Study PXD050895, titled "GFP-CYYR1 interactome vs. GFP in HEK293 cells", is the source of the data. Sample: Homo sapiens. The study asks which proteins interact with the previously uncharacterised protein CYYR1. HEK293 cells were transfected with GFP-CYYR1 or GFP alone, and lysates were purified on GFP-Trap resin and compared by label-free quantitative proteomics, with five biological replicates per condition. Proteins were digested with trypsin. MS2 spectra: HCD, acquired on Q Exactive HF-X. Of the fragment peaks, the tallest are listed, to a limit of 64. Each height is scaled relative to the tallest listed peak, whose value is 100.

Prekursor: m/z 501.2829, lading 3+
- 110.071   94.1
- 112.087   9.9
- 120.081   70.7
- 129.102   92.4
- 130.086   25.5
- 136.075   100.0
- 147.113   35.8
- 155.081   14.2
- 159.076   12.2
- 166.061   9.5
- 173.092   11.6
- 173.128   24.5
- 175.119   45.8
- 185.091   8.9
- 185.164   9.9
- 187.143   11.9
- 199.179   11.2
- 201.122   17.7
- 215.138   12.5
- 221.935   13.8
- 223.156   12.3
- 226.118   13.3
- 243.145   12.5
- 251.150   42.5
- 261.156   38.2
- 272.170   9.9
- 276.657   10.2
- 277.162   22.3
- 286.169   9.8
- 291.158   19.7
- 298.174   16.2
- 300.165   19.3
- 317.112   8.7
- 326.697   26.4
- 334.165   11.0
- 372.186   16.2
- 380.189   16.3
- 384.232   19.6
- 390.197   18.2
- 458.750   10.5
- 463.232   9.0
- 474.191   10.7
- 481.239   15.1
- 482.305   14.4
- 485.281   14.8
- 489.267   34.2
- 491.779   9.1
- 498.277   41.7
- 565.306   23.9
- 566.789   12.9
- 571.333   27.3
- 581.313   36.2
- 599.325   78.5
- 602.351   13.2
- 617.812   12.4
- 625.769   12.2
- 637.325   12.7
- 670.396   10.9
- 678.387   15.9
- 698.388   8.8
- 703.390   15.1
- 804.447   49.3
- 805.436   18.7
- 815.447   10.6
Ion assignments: y1 147.113, y2 261.156, y3 390.197, y4 489.267, y5 602.351, y6 703.390, y7 804.447, b4 384.232, b5 498.277, b6 599.325, b6++ 300.165, b7 698.388, y1-H2O 129.102, y1-NH3 130.086, y2-H2O 243.145, y3-H2O 372.186, b6-H2O 581.313, b6-H2O++ 291.158, a6 571.333, a7 670.396, imm. R-NH3 112.087
First choice: RAGVNTVTTLVENK (high)
Modifications: none; Chemical formula: C63H112N20O22; Calculated monoisotopic mass: 1500.8260 Da; Error: +0.6 ppm; Matched intensity: 42%; Cleavages seen: 10 of 13; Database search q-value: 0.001; Protein's organism: Homo sapiens; Residues the ladder does not order: R1-V4